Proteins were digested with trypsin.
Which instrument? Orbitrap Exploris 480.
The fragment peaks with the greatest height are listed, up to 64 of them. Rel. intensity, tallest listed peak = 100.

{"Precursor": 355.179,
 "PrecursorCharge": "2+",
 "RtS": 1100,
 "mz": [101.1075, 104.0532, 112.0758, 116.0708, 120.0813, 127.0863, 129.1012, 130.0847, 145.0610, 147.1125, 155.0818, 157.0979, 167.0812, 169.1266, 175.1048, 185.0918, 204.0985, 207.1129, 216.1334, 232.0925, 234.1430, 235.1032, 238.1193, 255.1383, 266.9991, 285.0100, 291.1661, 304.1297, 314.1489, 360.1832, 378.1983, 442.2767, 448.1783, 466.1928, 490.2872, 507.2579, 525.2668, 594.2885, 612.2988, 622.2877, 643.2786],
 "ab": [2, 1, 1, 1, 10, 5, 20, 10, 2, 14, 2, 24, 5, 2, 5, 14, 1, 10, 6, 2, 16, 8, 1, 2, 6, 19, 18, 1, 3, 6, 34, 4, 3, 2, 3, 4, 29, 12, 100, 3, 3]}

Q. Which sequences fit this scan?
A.
1. PSFSGSK (confident, 99%)

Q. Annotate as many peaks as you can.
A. 101.1075 imm K; 120.0813 imm F; 129.1012 y1-H2O; 130.0847 y1-NH3; 145.0610 int(SG); 147.1125 y1; 157.0979 a2; 167.0812 b2-H2O; 185.0918 b2; 216.1334 y2-H2O; 232.0925 int(SGS); 234.1430 y2; 291.1661 y3; 314.1489 b3-H2O; 360.1832 y4-H2O; 378.1983 y4; 507.2579 y5-H2O; 525.2668 y5; 594.2885 y6-H2O; 612.2988 y6

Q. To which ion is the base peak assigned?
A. m/z 612.2988 corresponds to y6, i.e. the last 6 residues (SFSGSK), charge 1+.

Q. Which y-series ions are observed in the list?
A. y1, y2, y3, y4, y5 and y6.

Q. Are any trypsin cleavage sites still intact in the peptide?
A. It has none.

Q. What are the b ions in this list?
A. b2.